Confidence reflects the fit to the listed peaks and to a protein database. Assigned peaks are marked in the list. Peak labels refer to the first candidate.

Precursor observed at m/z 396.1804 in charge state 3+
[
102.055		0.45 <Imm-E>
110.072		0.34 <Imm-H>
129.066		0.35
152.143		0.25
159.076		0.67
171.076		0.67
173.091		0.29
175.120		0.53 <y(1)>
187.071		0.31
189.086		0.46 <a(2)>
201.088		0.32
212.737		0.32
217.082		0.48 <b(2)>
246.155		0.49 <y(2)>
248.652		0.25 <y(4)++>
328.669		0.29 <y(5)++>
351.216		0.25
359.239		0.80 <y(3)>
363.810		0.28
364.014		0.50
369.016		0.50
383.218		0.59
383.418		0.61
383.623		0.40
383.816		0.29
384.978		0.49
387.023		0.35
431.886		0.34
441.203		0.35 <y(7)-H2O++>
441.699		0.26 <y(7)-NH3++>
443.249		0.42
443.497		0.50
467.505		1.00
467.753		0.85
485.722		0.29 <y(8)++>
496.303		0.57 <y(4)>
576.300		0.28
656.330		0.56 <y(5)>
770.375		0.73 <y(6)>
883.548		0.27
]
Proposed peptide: TDAENC(+57.02)HLAR (0.99)
Modifications: carbamidomethylation on C6 | Elemental formula: C46H75N17O18S | Calculated monoisotopic mass: 1185.5197 Da | Intensity explained: 38% | Cleavages seen: 7 of 9 | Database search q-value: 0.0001 | Order not fixed by the main ion series: T1-D2, A3-E4

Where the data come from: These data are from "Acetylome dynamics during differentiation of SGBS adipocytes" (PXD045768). Source species: Homo sapiens. The sample: strain: SGBS; material: differentiating adipocytes (cells); treatment: adipogenic differentiation; extract: acetyl-lysine immunoaffinity enriched peptides. Proteins were subjected to digestion with trypsin. Spectrometer: Q Exactive HF.